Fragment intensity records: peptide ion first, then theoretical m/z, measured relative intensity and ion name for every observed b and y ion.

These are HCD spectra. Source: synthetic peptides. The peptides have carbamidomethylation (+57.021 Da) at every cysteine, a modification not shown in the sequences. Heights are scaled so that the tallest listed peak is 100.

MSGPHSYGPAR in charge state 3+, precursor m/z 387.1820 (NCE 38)
[172.11,4] "y3++"
[175.12,50] "y1+"
[343.21,10] "y3+"
[394.20,22] "y7++"
[400.23,41] "y4+"
[471.23,5] "y9++"
[563.29,39] "y5+"
[650.33,100] "y6+"
[787.38,32] "y7+"

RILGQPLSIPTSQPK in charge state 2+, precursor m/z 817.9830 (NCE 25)
[147.11,13] "y1+"
[244.17,100] "y2+"
[459.26,8] "y4+"
[568.36,14] "b5+"
[657.36,52] "y6+"
[770.44,4] "y7+"
[778.49,10] "b7+"
[857.47,5] "y8+"
[865.53,11] "b8+"
[978.61,72] "b9+"
[1067.61,10] "y10+"
[1176.71,7] "b11+"
[1263.74,10] "b12+"
[1391.80,81] "b13+"

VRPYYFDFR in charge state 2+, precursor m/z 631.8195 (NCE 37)
[175.12,16] "y1+"
[256.18,12] "b2+"
[322.19,100] "y2+"
[340.18,1] "b5++"
[413.72,1] "b6++"
[437.21,1] "y3+"
[504.23,1] "y7++"
[516.29,2] "b4+"
[582.29,1] "y8++"
[584.28,2] "y4+"
[679.36,3] "b5+"
[747.35,4] "y5+"
[826.42,1] "b6+"
[910.41,3] "y6+"
[941.45,30] "b7+"
[1007.46,17] "y7+"
[1088.52,1] "b8+"